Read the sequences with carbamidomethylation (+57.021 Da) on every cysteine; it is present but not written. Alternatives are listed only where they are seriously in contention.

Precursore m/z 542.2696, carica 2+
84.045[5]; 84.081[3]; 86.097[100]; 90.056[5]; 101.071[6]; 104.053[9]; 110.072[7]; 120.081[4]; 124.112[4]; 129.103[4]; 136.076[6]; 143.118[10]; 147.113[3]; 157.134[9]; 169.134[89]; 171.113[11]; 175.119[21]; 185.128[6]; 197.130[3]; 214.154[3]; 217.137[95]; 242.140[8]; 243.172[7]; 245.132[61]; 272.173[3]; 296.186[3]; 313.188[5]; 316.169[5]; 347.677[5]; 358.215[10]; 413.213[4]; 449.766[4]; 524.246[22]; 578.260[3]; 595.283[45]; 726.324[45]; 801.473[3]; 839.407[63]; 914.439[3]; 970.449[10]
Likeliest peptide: LMLMAGYER
Estimated confidence: 99%
Other candidates: nothing close
PTMs: none
Chemical formula: C47H78N12O13S2
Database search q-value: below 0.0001
Species: Myxococcus xanthus
Residues whose order the peaks leave open: G6-E8
Identified fragments:
mz,ion
175.12,y1
524.25,y4
595.28,y5
726.32,y6
839.41,y7
970.45,y8
245.13,b2
358.22,b3
578.26,y5-NH3
217.14,a2
316.17,int(LMA)
84.05,Imm-E-H2O
86.10,Imm-L/I
104.05,Imm-M
136.08,Imm-Y

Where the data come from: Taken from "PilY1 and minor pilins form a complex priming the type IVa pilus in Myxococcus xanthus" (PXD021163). Organism: Myxococcus xanthus DK 1622. Sample details: strain: DK1622 derivative. Cleavage enzyme: trypsin. Acquired on Q Exactive.